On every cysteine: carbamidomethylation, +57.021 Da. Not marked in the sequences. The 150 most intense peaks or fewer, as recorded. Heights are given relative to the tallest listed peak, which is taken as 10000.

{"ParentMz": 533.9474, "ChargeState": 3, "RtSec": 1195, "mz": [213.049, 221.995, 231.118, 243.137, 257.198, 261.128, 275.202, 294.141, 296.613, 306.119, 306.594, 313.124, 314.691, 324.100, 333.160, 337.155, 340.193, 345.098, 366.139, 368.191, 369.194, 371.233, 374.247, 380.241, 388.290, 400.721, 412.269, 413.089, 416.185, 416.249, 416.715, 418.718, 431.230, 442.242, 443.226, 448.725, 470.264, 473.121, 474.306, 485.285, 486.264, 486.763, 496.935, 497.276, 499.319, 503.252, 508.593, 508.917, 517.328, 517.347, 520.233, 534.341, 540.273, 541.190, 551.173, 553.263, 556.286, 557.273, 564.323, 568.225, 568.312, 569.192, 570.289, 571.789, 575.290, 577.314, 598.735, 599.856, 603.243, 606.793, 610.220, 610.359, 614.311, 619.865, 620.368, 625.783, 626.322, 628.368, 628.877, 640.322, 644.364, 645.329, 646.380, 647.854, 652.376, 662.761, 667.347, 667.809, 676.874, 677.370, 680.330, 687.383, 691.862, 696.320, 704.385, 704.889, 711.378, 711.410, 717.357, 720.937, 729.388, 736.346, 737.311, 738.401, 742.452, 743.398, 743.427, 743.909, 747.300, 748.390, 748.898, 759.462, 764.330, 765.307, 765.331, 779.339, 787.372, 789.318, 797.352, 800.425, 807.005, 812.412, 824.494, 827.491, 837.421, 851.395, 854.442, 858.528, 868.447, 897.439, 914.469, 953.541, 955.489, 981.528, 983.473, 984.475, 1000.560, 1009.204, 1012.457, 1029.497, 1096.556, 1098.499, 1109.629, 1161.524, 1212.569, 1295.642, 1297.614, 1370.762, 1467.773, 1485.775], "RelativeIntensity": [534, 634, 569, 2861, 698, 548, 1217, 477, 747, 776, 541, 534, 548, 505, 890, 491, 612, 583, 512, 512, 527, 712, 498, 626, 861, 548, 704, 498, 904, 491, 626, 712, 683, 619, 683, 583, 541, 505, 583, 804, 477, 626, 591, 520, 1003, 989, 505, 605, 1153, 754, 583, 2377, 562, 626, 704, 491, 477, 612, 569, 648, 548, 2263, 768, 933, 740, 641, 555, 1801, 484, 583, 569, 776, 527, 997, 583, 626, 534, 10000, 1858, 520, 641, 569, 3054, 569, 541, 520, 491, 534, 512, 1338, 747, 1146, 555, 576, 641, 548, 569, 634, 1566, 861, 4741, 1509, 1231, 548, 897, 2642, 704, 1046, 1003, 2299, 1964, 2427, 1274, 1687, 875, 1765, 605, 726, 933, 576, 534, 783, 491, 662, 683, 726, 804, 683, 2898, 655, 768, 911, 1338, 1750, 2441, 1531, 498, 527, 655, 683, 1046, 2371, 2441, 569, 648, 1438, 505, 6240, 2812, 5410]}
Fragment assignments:
mz,ion
388.290,y3
517.328,y4
646.380,y5
759.462,y6
380.241,y6 2+
858.528,y7
599.856,y10 2+
628.368,y11 2+
1370.762,y12
1485.775,y13
743.398,y13 2+
345.098,b3
1212.569,b11
257.198,y2-H2O
499.319,y4-H2O
314.691,y5-H2O 2+
371.233,y6-H2O 2+
619.865,y11-NH3 2+
676.874,y12-H2O 2+
677.370,y12-NH3 2+
1467.773,y13-H2O
213.049,b2-NH3
416.185,int(DGSR)
620.368,y11-NH3 2+ isotope
Call: NDDGSRPVLEELKK - 0.99
Mods: none; Elemental formula: C67H114N20O25; Precursor mass error: -3.8 ppm; Matched intensity: 30%; Cleavages seen: 9 of 13; Protein: D-lactate dehydrogenase (ldhA, P52643); Measured neutral mass: 1598.820 Da; Termini: one end was not made by the enzyme; Order not fixed by the main ion series: S5-P7, L12-K14

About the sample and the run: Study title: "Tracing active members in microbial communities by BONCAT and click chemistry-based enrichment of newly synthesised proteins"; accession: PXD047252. Species in the dataset: Saccharomyces cerevisiae and Escherichia coli str. K-12 substr. W3110. Recorded for this sample: extract: newly synthesised protein eluate (amino acid-blocked streptavidin beads). Digestion of the proteins employed trypsin. Instrument of acquisition: Bruker Daltonics timsTOF series.